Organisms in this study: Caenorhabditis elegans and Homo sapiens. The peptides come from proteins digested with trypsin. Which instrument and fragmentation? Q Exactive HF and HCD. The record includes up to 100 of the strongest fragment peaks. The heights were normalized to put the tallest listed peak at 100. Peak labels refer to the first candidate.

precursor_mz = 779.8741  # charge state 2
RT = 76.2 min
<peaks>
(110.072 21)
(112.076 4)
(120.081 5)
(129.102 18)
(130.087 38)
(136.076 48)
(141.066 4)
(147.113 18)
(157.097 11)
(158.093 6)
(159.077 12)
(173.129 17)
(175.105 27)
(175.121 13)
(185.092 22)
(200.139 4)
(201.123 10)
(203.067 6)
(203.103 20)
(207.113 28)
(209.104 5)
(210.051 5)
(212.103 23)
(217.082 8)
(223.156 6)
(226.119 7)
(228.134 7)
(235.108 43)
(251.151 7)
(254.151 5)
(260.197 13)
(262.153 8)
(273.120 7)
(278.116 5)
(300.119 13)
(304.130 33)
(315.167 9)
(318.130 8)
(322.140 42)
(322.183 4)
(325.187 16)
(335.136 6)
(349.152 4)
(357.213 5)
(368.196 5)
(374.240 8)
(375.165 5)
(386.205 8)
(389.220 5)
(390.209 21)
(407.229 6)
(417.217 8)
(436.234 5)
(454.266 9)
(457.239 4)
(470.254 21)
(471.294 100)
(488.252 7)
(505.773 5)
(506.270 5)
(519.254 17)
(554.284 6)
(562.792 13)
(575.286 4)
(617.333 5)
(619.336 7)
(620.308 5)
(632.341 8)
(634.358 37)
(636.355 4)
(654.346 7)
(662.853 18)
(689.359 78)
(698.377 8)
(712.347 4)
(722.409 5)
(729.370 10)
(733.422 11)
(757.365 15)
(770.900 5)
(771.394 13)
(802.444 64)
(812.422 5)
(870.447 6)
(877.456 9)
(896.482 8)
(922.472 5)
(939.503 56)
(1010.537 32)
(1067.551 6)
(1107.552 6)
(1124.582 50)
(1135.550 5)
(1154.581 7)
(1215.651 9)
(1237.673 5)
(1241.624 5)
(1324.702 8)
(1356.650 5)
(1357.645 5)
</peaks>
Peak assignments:
  129.102 y(1)-H2O
  130.087 y(1)-NH3
  136.076 imm(Y)
  147.113 y(1)
  175.105 a(2)
  185.092 b(2)-H2O
  203.103 b(2)
  260.197 y(2)
  300.119 b(3)-H2O
  318.130 b(3)
  325.187 internal-PNL
  335.136 internal-GNY
  357.213 y(3)-NH3
  374.240 y(3)
  375.165 internal-YPN
  454.266 y(4)-NH3
  471.294 y(4)
  488.252 internal-YPNL
  505.773 y(8)++
  506.270 y(8)++ iso1
  617.333 y(5)-NH3
  634.358 y(5)
  733.422 y(6)
  896.482 y(7)
  1010.537 y(8)
  1067.551 y(9)
  1154.581 y(10)
  1241.624 y(11)
  1356.650 y(12)
  1357.645 y(12) iso1
Call: TTDSSGNYVYPNLK
Posterior probability: 99%
Modified residues: none
Molecular formula: C68H103N17O25
Error: +1.6 ppm
Matched intensity: 36%
Bond coverage: 12 of 13
Order not shown by the fragments: none
Further peaks fit a co-eluting peptide: YASINAHLGIEQSR (2+, m/z 779.90): y(1) 175.121, b(2) 235.108, y(2) 262.153, b(3) 322.140, y(3) 390.209, y(4) 519.254, b(6) 620.308, y(5) 632.341, y(6) 689.359, b(7) 757.365, y(7) 802.444, b(8) 870.447, y(8) 939.503, y(10) 1124.582, y(11) 1237.673, y(12) 1324.702